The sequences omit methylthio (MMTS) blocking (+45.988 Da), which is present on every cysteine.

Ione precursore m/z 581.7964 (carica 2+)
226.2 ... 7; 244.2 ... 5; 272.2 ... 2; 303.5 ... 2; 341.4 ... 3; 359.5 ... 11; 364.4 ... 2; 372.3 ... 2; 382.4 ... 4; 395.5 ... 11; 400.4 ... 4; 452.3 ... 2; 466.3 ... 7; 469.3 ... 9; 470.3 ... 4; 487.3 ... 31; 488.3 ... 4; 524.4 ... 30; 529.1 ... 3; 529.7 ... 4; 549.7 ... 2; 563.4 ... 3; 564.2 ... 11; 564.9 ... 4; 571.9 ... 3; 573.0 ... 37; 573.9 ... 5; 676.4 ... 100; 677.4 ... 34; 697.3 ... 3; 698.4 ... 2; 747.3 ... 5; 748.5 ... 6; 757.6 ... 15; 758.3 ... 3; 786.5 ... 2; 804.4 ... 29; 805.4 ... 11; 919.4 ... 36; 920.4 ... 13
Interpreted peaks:
mz,ion
226.2,b2-H2O
244.2,b2
359.5,b3
466.3,y4
469.3,b5-H2O
487.3,b5
488.3,b5 iso1
524.4,y10 2+
573.0,prec-H2O 2+
676.4,y6
677.4,y6 iso1
697.3,b7
747.3,y7
786.5,y8-H2O
804.4,y8
805.4,y8 iso1
919.4,y9
920.4,y9 iso1
Peptide matches:
1) DKDGAPIYAGR: 99%
Mass error: +0.4 ppm; Matched intensity: 79%; Cleavages seen: 6 of 10; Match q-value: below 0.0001; Observed mass: 1161.578 Da

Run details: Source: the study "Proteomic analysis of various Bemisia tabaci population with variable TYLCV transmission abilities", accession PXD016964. The sample was taken from Bemisia tabaci. Sample conditions: material: whole adult insects; medium: cotton seedlings. Digested with trypsin. The spectra were recorded on LTQ Orbitrap Velos. Low-resolution MS/MS; allow 0.5 m/z on fragment masses.